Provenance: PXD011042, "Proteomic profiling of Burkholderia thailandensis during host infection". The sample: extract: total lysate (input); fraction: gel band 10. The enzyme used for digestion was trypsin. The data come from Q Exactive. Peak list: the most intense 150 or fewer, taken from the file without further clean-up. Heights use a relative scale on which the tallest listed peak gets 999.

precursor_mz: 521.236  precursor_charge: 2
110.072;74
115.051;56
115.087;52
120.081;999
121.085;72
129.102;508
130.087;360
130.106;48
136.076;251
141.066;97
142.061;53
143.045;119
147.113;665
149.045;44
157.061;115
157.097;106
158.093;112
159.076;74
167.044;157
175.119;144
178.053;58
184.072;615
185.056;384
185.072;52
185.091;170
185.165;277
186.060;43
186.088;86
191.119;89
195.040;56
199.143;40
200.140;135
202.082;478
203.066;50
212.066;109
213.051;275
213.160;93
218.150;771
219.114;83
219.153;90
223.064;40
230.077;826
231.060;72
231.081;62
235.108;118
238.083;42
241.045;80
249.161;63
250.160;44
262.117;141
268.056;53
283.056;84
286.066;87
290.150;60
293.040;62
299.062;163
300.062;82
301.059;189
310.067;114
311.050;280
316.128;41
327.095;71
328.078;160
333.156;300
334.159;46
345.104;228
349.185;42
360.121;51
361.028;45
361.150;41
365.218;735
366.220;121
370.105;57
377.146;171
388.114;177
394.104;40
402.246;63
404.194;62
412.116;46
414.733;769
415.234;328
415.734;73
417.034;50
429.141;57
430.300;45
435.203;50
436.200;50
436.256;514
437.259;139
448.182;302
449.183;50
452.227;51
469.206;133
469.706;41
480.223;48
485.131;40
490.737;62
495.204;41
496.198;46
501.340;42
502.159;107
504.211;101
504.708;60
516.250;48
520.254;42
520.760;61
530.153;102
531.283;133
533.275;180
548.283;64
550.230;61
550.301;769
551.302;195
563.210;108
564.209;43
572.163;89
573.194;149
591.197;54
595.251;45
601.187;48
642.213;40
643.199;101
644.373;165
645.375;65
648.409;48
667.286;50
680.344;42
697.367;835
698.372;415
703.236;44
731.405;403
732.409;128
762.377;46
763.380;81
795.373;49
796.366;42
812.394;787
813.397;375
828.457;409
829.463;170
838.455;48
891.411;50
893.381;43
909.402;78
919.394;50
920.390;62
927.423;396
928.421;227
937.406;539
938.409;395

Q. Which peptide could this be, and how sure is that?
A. NDDFNAFAK, probability 0.99

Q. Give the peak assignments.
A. 147.113 y1, 218.150 y2, 365.218 y3, 436.256 y4, 550.301 y5, 697.367 y6, 349.185 y6^2, 812.394 y7, 927.423 y8, 230.077 b2, 345.104 b3, 129.102 y1-H2O, 130.087 y1-NH3, 200.140 y2-H2O, 533.275 y5-NH3, 680.344 y6-NH3, 795.373 y7-NH3, 909.402 y8-H2O, 212.066 b2-H2O, 213.051 b2-NH3, 327.095 b3-H2O, 328.078 b3-NH3, 202.082 a2, 158.093 NA-CO internal, 186.088 NA internal, 191.119 AF-CO internal, 203.066 DD-CO internal, 219.114 AF internal, 231.060 DD internal, 262.117 FN internal, 290.150 AFA internal, 333.156 FNA internal, 377.146 DFN internal, 404.194 NAFA internal, 448.182 DFNA internal, 480.223 FNAF internal, 120.081 immonium F, 121.085 immonium F isotope, 130.106 y1-H2O isotope, 219.153 y2 isotope, 231.081 b2 isotope, 334.159 FNA internal isotope, 366.220 y3 isotope, 437.259 y4 isotope, 449.183 DFNA internal isotope, 551.302 y5 isotope, 698.372 y6 isotope, 813.397 y7 isotope, 928.421 y8 isotope

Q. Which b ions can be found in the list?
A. b2 and b3.

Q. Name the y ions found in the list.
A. y1, y2, y3, y4, y5, y6, y7 and y8.